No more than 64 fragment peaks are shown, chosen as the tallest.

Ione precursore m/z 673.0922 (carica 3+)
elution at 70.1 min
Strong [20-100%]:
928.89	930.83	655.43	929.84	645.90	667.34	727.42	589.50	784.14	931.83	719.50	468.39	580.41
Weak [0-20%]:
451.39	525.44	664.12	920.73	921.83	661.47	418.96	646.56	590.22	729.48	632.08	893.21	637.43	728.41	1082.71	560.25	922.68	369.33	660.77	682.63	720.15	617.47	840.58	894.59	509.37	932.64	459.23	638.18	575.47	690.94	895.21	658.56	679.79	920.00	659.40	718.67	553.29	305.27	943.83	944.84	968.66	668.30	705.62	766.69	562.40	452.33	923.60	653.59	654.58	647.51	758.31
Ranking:
  [TMTpro]-K[TMTpro]VVNQLFEK[TMTpro], 99%
Mods: a TMTpro tag on the N-terminus, a TMTpro tag on K1 and a TMTpro tag on K9
Chemical formula: C75[13C]21H160N16[15N]6O23
Mass error: -0.3 ppm
Bond coverage: 8 of 8
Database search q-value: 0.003
Observed mass: 2016.255 Da
Fragment ions: 645.90 (b6++), 667.34 (prec-H2O+++), 727.42 (y3), 589.50 (b5++), 784.14 (b8++), 719.50 (b7++), 468.39 (b3++), 580.41 (y2), 451.39 (y1), 525.44 (b4++), 418.96 (b2++), 632.08 (y8-H2O++), 728.41 (y3 M+1), 1082.71 (y6), 369.33 (b1++), 840.58 (y4), 968.66 (y5), 562.40 (y2-H2O), 452.33 (y1 M+1)

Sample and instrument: Sample: Drosophila melanogaster. Recorded for this sample: material: larval brain; extract: streptavidin pull-down of biotinylated proteins. Proteins were proteolysed with trypsin. Setup: Orbitrap Fusion Lumos, CID. The fragment scans are low resolution (about ±0.5 m/z).